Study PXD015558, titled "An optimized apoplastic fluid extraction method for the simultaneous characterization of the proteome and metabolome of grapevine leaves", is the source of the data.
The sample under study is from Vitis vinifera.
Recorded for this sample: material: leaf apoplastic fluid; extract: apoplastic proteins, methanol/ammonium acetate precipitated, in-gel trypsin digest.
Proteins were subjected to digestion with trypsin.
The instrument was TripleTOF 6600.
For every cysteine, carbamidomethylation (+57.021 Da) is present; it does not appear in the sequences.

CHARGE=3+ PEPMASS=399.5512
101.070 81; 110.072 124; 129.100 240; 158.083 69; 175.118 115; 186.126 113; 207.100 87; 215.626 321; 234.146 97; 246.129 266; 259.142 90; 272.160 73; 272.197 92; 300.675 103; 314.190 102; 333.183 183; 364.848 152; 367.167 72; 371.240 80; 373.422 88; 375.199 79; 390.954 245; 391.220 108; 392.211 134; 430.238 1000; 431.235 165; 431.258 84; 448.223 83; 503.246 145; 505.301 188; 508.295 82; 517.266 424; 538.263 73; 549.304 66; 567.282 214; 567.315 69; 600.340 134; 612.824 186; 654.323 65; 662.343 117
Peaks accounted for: 101.070 -> immonium Q, 110.072 -> immonium H, 175.118 -> y1, 215.626 -> y4(2+), 259.142 -> y5(2+), 333.183 -> y3, 367.167 -> b3, 375.199 -> b7-18(2+), 430.238 -> y4, 431.235 -> y4 iso1, 503.246 -> b10-17(2+), 517.266 -> y5, 567.282 -> b5, 662.343 -> b6-18
Possible sequences:
1) TQHLSISPSAR | secure
Error: +0.7 ppm
Explained intensity: 50%
Bonds covered: 6 of 10
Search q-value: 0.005
Neutral mass: 1195.632 Da
Cleavage: one end was not made by the enzyme